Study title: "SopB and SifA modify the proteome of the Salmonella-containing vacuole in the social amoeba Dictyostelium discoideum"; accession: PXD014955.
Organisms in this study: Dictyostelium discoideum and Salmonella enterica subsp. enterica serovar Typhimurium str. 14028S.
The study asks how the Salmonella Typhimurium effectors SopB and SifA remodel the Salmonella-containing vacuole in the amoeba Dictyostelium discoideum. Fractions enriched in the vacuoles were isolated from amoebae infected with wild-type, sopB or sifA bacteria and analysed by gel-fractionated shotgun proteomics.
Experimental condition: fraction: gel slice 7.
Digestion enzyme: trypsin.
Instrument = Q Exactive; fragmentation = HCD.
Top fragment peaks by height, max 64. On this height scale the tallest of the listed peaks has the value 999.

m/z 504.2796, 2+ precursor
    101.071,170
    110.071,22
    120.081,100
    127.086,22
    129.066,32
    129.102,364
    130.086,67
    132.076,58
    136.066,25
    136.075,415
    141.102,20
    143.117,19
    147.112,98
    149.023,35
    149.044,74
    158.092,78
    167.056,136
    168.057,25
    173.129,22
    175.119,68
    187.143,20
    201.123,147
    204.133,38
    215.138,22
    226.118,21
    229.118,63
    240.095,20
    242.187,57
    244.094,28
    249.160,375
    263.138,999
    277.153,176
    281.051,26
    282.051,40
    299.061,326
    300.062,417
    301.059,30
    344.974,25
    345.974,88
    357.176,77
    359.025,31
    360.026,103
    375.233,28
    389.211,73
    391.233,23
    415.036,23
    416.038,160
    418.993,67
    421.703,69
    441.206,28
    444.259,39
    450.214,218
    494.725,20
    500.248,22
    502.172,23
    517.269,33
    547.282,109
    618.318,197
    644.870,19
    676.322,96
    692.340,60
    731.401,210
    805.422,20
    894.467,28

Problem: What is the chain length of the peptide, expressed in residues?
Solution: Its length is 9 residues.

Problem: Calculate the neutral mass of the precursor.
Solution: Neutral mass: 1006.545 Da; formula: (m/z − 1.00728) × 2.

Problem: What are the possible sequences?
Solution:
1. LYITQGQGK, 0.99

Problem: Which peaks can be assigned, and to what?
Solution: imm. Q = 101.071 | y1-H2O = 129.102 | y1-NH3 = 130.086 | imm. Y = 136.075 | y1 = 147.112 | y2 = 204.133 | a2 = 249.160 | b2 = 277.153 | y4 = 389.211 | y5-NH3 = 500.248 | y5 = 517.269 | y6 = 618.318 | y7 = 731.401 | y8 = 894.467